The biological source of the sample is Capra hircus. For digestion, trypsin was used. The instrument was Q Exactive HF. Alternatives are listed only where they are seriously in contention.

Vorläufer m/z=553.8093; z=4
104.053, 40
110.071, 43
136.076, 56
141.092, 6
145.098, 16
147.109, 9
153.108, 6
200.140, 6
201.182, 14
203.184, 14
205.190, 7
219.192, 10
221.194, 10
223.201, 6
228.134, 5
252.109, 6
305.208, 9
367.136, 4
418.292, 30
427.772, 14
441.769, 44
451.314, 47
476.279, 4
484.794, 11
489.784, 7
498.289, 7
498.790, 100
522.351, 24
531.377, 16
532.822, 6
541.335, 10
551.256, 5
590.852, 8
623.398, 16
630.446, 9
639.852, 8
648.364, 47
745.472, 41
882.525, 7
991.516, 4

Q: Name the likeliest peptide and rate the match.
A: (itraq8)-LIVDHNIADYMTAK(itraq8)
Probability: 0.99

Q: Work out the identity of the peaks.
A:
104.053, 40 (M immonium)
110.071, 43 (H immonium)
136.076, 56 (Y immonium)
141.092, 6 (none)
145.098, 16 (none)
147.109, 9 (none)
153.108, 6 (none)
200.140, 6 (NI-CO internal)
201.182, 14 (none)
203.184, 14 (none)
205.190, 7 (none)
219.192, 10 (none)
221.194, 10 (none)
223.201, 6 (none)
228.134, 5 (NI internal)
252.109, 6 (HN internal)
305.208, 9 (whole tag)
367.136, 4 (DHN internal)
418.292, 30 (b_1)
427.772, 14 (none)
441.769, 44 (b_5++)
451.314, 47 (y_1)
476.279, 4 (none)
484.794, 11 (none)
489.784, 7 (b_6-H2O++)
498.289, 7 (none)
498.790, 100 (b_6++)
522.351, 24 (y_2)
531.377, 16 (b_2)
532.822, 6 (none)
541.335, 10 (none)
551.256, 5 (none)
590.852, 8 (b_8++)
623.398, 16 (y_3)
630.446, 9 (b_3)
639.852, 8 (b_9-NH3++)
648.364, 47 (b_9++)
745.472, 41 (b_4)
882.525, 7 (b_5)
991.516, 4 (none)